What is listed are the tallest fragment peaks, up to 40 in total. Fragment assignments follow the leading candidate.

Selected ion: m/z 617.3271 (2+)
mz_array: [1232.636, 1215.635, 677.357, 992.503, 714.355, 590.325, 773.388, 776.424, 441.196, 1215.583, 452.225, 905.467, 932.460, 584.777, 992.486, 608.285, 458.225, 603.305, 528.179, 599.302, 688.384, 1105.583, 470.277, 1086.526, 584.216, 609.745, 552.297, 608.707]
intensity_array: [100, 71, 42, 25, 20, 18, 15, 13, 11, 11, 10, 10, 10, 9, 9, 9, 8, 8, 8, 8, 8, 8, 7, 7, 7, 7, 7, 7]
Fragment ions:
ion	m/z
y5	590.325
y6 +S	677.357
y7 +V	776.424
y8 +E	905.467
y9 +S	992.503
y10 +L	1105.583
b4	458.225
b4-NH3	441.196
Potential peptides:
1. QLSEVSSTVQR (confidence 99%)
Mods: none
Calculated mass: 1232.6361 Da
Precursor mass error: +2.9 ppm
Share of listed intensity explained: 29%
Backbone bonds with an ion: 6 of 10
Precursor neutral mass: 1232.640 Da

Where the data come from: Digest: trypsin. The data come from timsTOF HT.